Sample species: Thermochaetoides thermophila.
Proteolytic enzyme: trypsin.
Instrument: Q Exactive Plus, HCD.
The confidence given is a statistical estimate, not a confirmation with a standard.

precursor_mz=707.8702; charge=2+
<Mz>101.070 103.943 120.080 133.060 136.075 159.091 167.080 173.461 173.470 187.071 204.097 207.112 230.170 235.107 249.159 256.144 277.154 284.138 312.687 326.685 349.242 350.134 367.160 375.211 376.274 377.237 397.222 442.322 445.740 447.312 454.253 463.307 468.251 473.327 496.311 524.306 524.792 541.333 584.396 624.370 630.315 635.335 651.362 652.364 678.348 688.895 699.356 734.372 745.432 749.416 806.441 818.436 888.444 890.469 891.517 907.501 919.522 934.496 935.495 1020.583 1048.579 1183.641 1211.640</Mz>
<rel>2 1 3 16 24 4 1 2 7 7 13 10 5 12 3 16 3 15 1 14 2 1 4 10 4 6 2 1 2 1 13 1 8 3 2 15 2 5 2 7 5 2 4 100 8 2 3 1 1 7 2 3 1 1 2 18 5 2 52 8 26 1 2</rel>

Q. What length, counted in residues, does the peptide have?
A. The peptide is 9 residues long.

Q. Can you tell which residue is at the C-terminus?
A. Asparagine [N].

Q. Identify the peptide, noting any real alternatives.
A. [+229.1629]-FFQPWIYAN - 0.99

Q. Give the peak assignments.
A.
b3 652.36
b5 935.50
b6 1048.58
Y immonium 136.08
a5 907.50
y1 133.06
PW-CO internal 256.14
b2 524.31
PW internal 284.14
y2 204.10
YA internal 235.11
YA-CO internal 207.11
a6 1020.58
b4 749.42
y2-NH3 187.07
a3 624.37
b1 377.24
tag ion 230.17
y3 367.16
W immonium 159.09
F immonium 120.08
parent-NH3++ 699.36
IY-CO internal 249.16
IY internal 277.15
b7 1211.64
a1 349.24
b3-NH3 635.34
PWI internal 397.22
a2 496.31
Q immonium 101.07
a7 1183.64
y3-NH3 350.13